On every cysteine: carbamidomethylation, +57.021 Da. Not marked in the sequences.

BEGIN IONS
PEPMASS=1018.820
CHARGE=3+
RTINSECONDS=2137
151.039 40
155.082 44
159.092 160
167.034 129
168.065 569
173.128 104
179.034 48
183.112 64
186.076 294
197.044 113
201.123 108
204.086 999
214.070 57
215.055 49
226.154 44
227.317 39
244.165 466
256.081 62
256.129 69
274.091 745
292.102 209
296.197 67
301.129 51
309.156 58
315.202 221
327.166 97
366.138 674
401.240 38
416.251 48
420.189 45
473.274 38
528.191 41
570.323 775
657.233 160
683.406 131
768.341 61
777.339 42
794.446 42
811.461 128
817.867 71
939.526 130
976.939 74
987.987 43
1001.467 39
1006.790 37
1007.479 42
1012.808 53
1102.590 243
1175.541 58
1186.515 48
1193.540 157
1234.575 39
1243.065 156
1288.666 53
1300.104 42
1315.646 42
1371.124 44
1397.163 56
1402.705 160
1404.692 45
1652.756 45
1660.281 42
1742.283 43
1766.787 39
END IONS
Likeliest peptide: VTISCSGSSSNIGSN[+0.9840]TVNWYQQLPGTAPK
Confidence in the match: fairly confident
PTMs: deamidation on N15; Formula: C130H204N36O47S; Calculated mass: 3053.4400 Da; Bond coverage: 16 of 28; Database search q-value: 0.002; Neutral mass: 3053.438 Da; Order not shown by the fragments: V1-T2, C5-N11, G13-V17, P28-K29
Peaks accounted for: immonium W = 159.09, a2 = 173.13, b2-H2O = 183.11, b2 = 201.12, y2-H2O = 226.15, y2 = 244.17, int(PGT) = 256.13, b3-H2O = 296.20, y3 = 315.20, int(PGTA) = 327.17, b4 = 401.24, y4 = 416.25, int(YQQ) = 420.19, y5 = 473.27, y6 = 570.32, y7 = 683.41, y8-NH3 = 794.45, y8 = 811.46, y9 = 939.53, y18++ = 987.99, parent-H2O+++ = 1012.81, y10 = 1102.59, b12-H2O = 1175.54, b12 = 1193.54, y11 = 1288.67, y26++ = 1371.12, y12 = 1402.71, b17 = 1652.76, b18 = 1766.79

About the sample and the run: Experimental condition: material: plasma. The digest was prepared with trypsin. Tandem mass spectra were obtained by HCD.